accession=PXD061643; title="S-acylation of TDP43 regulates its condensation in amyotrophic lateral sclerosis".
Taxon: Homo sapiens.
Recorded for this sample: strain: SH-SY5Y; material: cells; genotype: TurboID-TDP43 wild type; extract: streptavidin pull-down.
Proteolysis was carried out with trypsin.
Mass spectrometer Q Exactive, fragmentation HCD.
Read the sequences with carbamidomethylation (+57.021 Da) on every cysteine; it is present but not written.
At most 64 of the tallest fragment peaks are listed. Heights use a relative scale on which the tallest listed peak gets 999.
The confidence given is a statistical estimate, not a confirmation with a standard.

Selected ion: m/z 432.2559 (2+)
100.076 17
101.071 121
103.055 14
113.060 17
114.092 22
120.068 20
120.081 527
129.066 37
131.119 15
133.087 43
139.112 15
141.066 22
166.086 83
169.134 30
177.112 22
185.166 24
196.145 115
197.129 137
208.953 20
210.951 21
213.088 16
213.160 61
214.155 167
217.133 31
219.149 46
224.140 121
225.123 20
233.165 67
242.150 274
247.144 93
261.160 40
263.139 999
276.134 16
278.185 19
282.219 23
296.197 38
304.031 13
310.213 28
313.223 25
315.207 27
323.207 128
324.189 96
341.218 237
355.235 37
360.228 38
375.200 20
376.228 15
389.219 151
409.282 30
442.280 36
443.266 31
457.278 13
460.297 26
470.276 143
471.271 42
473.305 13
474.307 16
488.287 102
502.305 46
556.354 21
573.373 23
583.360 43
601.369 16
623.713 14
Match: LVQFLLM, favoured
Fragment matches:
* 101.07 = immonium Q
* 120.08 = immonium F
* 185.17 = a2+
* 213.16 = b2+
* 233.17 = internal FL-CO
* 261.16 = internal FL
* 263.14 = y2+
* 276.13 = internal QF
* 313.22 = a3+
* 323.21 = b3-H2O+
* 324.19 = b3-NH3+
* 341.22 = b3+
* 375.20 = internal VQF
* 376.23 = y3+
* 389.22 = internal QFL
* 470.28 = b4-H2O+
* 488.29 = b4+
* 502.31 = internal QFLL
* 573.37 = a5+
* 583.36 = b5-H2O+
* 601.37 = b5+